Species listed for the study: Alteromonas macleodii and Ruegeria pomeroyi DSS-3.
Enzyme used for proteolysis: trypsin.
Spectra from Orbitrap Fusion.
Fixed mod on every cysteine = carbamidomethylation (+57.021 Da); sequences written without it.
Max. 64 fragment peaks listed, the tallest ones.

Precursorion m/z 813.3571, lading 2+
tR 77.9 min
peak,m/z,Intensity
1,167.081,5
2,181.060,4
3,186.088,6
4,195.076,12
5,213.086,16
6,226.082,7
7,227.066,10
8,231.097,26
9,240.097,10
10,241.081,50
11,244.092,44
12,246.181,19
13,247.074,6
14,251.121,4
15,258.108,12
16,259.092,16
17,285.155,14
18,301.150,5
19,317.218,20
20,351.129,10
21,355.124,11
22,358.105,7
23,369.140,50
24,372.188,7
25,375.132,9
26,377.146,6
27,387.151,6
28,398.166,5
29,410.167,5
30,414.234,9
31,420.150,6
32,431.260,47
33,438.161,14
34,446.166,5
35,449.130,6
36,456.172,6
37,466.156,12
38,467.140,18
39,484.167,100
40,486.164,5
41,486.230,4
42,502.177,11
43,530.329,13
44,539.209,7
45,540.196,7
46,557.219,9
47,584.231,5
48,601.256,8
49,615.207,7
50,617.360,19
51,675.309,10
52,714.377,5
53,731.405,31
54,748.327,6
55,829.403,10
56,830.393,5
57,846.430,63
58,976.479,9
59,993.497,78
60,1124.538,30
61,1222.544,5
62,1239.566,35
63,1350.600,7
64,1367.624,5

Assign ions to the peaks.
484.167 b4-H2O+, 993.497 y9+, 846.430 y8+, 241.081 b2-H2O+, 369.140 b3-H2O+, 431.260 y4+, 244.092 int. QD, 1239.566 y11+, 731.405 y7+, 1124.538 y10+, 231.097 a2+, 317.218 y3+, 246.181 y2+, 617.360 y6+, 259.092 b2+, 285.155 int. VNA, 530.329 y5+, 258.108 int. EQ, 502.177 b4+, 829.403 y8-NH3+, 675.309 y12-H2O++, 240.097 int. EQ-H2O, 414.234 y4-NH3+, 976.479 y9-NH3+, 375.132 int. QDM, 1350.600 y12-NH3+, 615.207 b5-H2O+, 372.188 int. SVNA, 377.146 int. FDN, 387.151 b3+, 247.074 int. DM, 186.088 int. NA, 1222.544 y11-NH3+, 1367.624 y12+, 714.377 y7-NH3+, 301.150 int. NSV

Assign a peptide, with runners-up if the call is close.
EEQDMFDNSVNAVK
Chance of being right: 0.99

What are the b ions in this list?
b2, b3 and b4.